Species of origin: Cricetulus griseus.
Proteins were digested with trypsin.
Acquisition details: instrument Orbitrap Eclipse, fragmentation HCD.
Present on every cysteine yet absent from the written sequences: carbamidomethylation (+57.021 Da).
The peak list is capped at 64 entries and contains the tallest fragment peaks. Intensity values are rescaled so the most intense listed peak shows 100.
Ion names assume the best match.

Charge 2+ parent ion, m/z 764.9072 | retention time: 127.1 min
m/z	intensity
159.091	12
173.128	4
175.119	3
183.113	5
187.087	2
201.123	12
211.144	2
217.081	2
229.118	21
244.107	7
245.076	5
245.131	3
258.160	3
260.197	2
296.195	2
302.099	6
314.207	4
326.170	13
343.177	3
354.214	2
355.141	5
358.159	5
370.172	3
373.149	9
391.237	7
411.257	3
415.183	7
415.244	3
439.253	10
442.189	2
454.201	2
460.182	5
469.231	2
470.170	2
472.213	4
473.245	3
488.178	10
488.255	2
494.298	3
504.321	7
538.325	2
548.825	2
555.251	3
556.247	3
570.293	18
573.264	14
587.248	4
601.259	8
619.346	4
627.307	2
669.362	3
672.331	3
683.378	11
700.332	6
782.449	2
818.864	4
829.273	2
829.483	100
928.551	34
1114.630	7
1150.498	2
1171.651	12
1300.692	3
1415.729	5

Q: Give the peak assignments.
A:
260.197: y2
391.237: y3
504.321: y4
619.346: y5
829.483: y7
415.244: y7++
928.551: y8
1114.630: y9
1171.651: y10
1300.692: y11
1415.729: y12
229.118: b2
358.159: b3
415.183: b4
601.259: b5
700.332: b6
201.123: a2
573.264: a5
672.331: a6
211.144: internal PL
217.081: internal DE-CO
244.107: internal GW
245.076: internal DE
245.131: internal IM
302.099: internal DEG
326.170: internal PLD
343.177: internal GWV
355.141: internal EGW-H2O
373.149: internal EGW
439.253: internal PLDI
473.245: internal LDIM
488.178: internal DEGW
570.293: internal PLDIM
683.378: internal PLDIMI
159.091: immonium W

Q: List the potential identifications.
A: {"LDEGWVPLDIMIK": "99%"}

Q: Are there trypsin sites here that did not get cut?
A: No missed sites.

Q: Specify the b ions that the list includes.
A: b2, b3, b4, b5 and b6.